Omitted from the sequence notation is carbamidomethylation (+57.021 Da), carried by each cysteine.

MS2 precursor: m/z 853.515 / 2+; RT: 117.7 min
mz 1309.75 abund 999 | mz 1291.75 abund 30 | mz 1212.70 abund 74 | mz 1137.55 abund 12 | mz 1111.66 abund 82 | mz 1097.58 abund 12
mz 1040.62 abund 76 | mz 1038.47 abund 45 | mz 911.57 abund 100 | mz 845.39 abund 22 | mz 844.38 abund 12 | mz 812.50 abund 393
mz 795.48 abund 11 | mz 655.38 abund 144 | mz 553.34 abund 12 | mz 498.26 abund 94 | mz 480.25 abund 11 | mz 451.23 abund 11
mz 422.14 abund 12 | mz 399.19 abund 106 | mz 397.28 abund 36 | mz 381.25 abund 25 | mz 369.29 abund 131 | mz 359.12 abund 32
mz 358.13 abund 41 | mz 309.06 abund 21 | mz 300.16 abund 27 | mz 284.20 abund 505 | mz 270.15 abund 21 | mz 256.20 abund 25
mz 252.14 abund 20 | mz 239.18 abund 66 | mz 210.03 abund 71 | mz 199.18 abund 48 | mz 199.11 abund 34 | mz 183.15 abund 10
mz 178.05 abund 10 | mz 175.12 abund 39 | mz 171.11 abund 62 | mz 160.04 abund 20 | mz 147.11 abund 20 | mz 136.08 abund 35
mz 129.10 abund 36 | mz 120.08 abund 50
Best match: LGLIPTAEVPLTNLVR (confidence 99%)
Calculated mass: 1705.0138 Da
Explained intensity: 83%
Cleavages seen: 9 of 15
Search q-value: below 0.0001
Assigned peaks: 171.11 is b2, 175.12 is y1, 199.11 is int. PT, 252.14 is int. PTA-H2O, 256.20 is a3, 270.15 is int. PTA, 284.20 is b3, 300.16 is int. AEV, 369.29 is a4, 381.25 is int. GLIP, 397.28 is b4, 399.19 is int. PTAE, 498.26 is int. PTAEV, 655.38 is y12++, 795.48 is y7-NH3, 812.50 is y7, 911.57 is y8, 1040.62 is y9, 1111.66 is y10, 1212.70 is y11, 1291.75 is y12-H2O, 1309.75 is y12

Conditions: Proteolysis was carried out with trypsin. Spectra from Q Exactive.